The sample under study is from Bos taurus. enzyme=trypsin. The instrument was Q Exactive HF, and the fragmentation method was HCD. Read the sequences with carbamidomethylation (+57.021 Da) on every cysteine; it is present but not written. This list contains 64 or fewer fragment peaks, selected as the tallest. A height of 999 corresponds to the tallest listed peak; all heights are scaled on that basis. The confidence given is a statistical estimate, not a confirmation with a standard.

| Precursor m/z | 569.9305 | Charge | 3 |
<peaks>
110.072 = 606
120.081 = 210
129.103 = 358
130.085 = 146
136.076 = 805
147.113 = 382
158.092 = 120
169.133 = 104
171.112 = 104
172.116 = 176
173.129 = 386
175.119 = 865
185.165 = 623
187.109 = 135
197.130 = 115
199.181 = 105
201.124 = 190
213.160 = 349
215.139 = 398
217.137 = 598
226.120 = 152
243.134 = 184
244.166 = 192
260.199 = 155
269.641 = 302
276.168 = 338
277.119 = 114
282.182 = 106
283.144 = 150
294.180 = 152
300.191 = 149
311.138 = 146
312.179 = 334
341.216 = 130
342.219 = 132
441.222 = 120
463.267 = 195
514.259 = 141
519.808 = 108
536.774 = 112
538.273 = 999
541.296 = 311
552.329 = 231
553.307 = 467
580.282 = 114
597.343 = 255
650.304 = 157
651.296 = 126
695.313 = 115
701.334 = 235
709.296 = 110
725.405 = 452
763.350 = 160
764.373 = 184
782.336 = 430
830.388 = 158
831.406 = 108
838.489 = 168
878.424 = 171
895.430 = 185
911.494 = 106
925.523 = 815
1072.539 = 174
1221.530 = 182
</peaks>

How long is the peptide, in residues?
Length: 13 residues.

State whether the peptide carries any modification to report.
No, nothing to report.

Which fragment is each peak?
y1+ = 175.119, y2+ = 312.179, y3+ = 441.222, y4+ = 538.273, y4++ = 269.641, y5+ = 701.334, y6+ = 830.388, y9+ = 1221.530, b7+ = 878.424, y1-NH3+ = 158.092, a2+ = 217.137, Imm-H = 110.072, Imm-F = 120.081, Imm-Y = 136.076

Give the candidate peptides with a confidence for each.
* MINKDFEEYPEHR (prob. 99%)

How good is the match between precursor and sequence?
The mass error is -1.5 ppm, as the calculated m/z is 569.9314.

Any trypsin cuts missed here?
The chain stayed uncut after K4, which makes 1.

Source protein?
Exportin-1 (XPO1, E1BE98), residues 833 to 845.